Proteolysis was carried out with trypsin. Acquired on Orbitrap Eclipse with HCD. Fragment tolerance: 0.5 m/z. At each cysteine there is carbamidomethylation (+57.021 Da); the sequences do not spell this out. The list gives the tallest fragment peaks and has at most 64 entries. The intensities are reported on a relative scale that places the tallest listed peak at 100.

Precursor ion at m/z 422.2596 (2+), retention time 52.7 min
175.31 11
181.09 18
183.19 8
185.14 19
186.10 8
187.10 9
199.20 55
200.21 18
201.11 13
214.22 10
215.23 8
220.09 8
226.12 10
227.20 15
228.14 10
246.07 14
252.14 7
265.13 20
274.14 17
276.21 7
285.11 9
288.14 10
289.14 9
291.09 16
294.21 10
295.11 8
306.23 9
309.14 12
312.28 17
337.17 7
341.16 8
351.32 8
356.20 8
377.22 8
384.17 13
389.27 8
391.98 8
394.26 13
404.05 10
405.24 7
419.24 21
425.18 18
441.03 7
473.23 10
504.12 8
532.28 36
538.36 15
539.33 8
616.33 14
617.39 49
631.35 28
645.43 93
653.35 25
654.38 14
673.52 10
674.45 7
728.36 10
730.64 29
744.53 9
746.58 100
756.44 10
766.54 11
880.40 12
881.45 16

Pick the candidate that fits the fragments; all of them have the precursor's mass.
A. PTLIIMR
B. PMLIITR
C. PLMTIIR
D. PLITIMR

Pick A, PTLIIMR.

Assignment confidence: 0.99
Annotation: 175.31 y1 | 181.09 b2-H2O | 199.20 b2 | 288.14 y2-H2O | 294.21 b3-H2O | 306.23 y2 | 312.28 b3 | 419.24 y3 | 425.18 b4 | 532.28 y4 | 538.36 b5 | 645.43 y5 | 746.58 y6